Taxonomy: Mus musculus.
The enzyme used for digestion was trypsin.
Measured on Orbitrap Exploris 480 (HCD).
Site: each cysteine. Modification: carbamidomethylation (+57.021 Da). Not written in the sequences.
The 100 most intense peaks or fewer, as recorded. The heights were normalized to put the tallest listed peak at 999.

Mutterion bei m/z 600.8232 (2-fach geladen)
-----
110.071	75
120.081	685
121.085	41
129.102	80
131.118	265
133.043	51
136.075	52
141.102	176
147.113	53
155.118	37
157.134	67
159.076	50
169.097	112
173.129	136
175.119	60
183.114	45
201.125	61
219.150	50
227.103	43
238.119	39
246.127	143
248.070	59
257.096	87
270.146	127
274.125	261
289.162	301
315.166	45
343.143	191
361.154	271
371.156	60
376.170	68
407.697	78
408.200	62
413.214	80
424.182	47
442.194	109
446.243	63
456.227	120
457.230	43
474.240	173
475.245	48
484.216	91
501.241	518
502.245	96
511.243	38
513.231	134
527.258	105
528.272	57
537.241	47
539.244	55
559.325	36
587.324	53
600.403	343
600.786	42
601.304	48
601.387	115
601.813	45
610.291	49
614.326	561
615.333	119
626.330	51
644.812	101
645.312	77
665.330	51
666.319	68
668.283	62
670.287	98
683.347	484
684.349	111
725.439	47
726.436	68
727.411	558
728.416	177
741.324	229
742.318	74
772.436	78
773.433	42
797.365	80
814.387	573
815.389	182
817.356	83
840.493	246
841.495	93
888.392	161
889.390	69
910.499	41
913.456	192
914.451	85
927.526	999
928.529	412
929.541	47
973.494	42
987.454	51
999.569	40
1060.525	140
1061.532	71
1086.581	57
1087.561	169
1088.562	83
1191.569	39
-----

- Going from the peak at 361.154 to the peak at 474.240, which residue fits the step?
  The residue mass of leucine or isoleucine (L/I) is 113.084, which matches the gap of 113.086.

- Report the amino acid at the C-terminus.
  Residue: arginine (R).

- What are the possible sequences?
  ICSLILPDNR
Confidence: 99%

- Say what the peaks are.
  133.043 → C(cam) immonium
173.129 → int SL-CO
175.119 → y(1)+
183.114 → int SL-H2O
201.125 → int SL
246.127 → a(2)+
248.070 → int CS
274.125 → b(2)+
289.162 → y(2)+
343.143 → b(3)-H2O+
361.154 → b(3)+
446.243 → a(4)+
456.227 → b(4)-H2O+
457.230 → b(4)-H2O+ 13C
474.240 → b(4)+
475.245 → b(4)+ 13C
484.216 → y(4)-NH3+
501.241 → y(4)+
502.245 → y(4)+ 13C
559.325 → a(5)+
587.324 → b(5)+
614.326 → y(5)+
615.333 → y(5)+ 13C
727.411 → y(6)+
728.416 → y(6)+ 13C
840.493 → y(7)+
841.495 → y(7)+ 13C
910.499 → y(8)-NH3+
927.526 → y(8)+
928.529 → y(8)+ 13C
1087.561 → y(9)+
1088.562 → y(9)+ 13C

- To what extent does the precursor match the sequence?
  Against the calculated m/z of 600.8239, the error is -1.2 ppm.

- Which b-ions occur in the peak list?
  b2, b3, b4 and b5.

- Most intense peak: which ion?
  m/z 927.526 is y(8)+: the last 8 residues (SLILPDNR), charge 1+.

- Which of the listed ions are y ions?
  y1, y2, y4, y5, y6, y7, y8 and y9.